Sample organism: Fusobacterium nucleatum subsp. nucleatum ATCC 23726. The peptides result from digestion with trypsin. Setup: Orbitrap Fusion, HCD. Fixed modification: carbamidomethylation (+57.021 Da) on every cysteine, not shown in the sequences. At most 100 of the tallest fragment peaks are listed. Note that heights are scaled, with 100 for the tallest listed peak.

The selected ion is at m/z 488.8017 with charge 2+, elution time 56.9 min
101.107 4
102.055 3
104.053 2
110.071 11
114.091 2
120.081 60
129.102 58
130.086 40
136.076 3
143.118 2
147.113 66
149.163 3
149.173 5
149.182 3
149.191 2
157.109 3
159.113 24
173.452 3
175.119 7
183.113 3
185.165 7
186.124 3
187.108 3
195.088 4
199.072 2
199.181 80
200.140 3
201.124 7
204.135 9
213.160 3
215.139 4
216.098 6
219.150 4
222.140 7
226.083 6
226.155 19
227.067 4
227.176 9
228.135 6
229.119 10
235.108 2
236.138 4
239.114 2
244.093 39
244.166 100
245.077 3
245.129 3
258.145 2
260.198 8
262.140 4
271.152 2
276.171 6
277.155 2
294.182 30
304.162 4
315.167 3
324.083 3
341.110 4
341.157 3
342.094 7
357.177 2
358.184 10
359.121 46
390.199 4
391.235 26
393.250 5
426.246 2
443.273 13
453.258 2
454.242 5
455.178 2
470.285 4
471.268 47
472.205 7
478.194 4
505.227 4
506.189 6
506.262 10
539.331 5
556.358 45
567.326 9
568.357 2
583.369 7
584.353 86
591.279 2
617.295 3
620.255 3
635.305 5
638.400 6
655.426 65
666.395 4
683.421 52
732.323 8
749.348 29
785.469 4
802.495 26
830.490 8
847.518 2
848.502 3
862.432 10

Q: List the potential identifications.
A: RNSIIVFK
Certainty: 0.99
Could also be: none

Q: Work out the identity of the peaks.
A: 101.107 [K immonium]; 120.081 [F immonium]; 129.102 [y1-H2O]; 130.086 [y1-NH3]; 147.113 [y1]; 236.138 [b4++]; 271.152 [b2]; 276.171 [y2-H2O]; 277.155 [y2-NH3]; 294.182 [y2]; 315.167 [internal-NSI]; 341.157 [b3-NH3]; 358.184 [b3]; 393.250 [y3]; 443.273 [a4]; 453.258 [b4-H2O]; 454.242 [b4-NH3]; 471.268 [b4]; 556.358 [a5]; 567.326 [b5-NH3]; 584.353 [b5]; 655.426 [a6]; 666.395 [b6-NH3]; 683.421 [b6]; 802.495 [a7]; 830.490 [b7]
Another precursor seems to contribute: IINEDFPK [z=2] - 227.176 [b2]; 244.166 [y2]; 391.235 [y3]; 506.262 [y4]; 635.305 [y5]; 749.348 [y6]; 862.432 [y7]